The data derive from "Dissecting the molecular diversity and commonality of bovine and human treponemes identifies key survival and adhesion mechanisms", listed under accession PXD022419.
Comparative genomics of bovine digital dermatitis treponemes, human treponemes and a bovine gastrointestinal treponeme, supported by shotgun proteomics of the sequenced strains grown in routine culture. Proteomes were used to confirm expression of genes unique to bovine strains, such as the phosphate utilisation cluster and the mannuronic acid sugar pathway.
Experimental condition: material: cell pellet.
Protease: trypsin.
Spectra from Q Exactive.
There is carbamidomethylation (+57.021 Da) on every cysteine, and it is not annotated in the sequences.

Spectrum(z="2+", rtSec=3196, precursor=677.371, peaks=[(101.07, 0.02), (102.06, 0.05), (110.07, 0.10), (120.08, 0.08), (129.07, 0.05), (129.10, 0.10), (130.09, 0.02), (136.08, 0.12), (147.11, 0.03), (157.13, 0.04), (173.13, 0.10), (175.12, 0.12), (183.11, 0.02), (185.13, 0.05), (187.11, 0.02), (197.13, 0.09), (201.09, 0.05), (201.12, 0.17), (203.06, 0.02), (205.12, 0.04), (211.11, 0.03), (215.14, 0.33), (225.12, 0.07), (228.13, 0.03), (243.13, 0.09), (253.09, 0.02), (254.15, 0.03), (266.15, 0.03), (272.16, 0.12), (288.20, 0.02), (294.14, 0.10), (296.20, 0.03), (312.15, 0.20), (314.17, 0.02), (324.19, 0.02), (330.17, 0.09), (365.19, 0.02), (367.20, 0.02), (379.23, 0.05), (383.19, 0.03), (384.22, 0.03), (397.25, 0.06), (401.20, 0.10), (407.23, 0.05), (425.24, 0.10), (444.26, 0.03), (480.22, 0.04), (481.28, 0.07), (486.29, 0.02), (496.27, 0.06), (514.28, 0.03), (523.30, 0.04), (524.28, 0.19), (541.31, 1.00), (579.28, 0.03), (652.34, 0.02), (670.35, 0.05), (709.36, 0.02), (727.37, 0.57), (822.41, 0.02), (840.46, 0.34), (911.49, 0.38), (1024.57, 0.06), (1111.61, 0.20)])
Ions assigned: 175.12 (y(1) +R) | 444.26 (y(4) +PAT) | 541.31 (y(5) +P) | 670.35 (y(6) +E) | 727.37 (y(7) +G) | 840.46 (y(8) +I) | 911.49 (y(9) +A) | 1111.61 (y(11) +SL) | 243.13 (b(2) +EI) | 330.17 (b(3) +S) | 514.28 (b(5) +LA) | 523.30 (y(5)-18) | 524.28 (y(5)-17) | 652.34 (y(6)-18) | 709.36 (y(7)-18) | 225.12 (b(2)-18) | 312.15 (b(3)-18) | 425.24 (b(4)-18) | 496.27 (b(5)-18) | 102.06 (a(1)) | 215.14 (a(2)) | 486.29 (a(5)) | 157.13 (internal LA-28) | 173.13 (internal IS-28) | 183.11 (internal IS-18) | 185.13 (internal LA) | 201.12 (internal IS) | 254.15 (internal SLA-18) | 266.15 (internal PPA) | 272.16 (internal SLA) | 367.20 (internal PPAT)
Peptide matches:
1. EISLAIGEPPATR (99%)
Mods: none | Elemental formula: C59H100N16O20 | Bonds covered: 9 of 12 | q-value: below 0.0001 | Measured neutral mass: 1352.727 Da | Stretches of unproven order: E1-I2, P10-T12